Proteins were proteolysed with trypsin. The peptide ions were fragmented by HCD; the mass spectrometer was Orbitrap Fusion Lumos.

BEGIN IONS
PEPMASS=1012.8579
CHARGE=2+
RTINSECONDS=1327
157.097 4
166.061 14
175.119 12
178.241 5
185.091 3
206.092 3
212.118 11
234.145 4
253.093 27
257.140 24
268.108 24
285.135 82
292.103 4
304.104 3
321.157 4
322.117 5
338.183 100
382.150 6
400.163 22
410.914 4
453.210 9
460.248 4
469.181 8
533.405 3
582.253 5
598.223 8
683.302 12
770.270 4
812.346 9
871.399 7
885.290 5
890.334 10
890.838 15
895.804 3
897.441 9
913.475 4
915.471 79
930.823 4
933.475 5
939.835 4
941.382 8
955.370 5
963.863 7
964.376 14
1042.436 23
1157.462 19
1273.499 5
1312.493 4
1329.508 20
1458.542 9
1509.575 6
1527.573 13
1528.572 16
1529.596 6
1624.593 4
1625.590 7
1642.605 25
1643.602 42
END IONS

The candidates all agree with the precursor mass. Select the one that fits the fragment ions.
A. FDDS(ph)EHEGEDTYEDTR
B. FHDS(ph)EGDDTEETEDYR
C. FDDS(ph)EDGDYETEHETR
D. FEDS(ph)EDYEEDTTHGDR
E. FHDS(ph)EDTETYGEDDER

Choice B (FHDS(ph)EGDDTEETEDYR).

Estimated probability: 99%
Identified fragments:
  175.119 y1
  253.093 int. HD
  257.140 a2
  285.135 b2
  321.157 y2-NH3
  338.183 y2
  382.150 b3-H2O
  400.163 b3
  453.210 y3
  469.181 b4-H3PO4
  582.253 y4
  598.223 b5-H3PO4
  683.302 y5
  770.270 b7-H3PO4
  812.346 y6
  890.334 y15-H3PO4^2
  890.838 y15-H3PO4^2 13C
  941.382 y7
  963.863 p-H3PO4^2
  1042.436 y8
  1157.462 y9
  1312.493 y11-NH3
  1329.508 y11
  1458.542 y12
  1527.573 y13-H3PO4
  1528.572 y13-H3PO4 13C
  1642.605 y14-H3PO4
  1643.602 y14-H3PO4 13C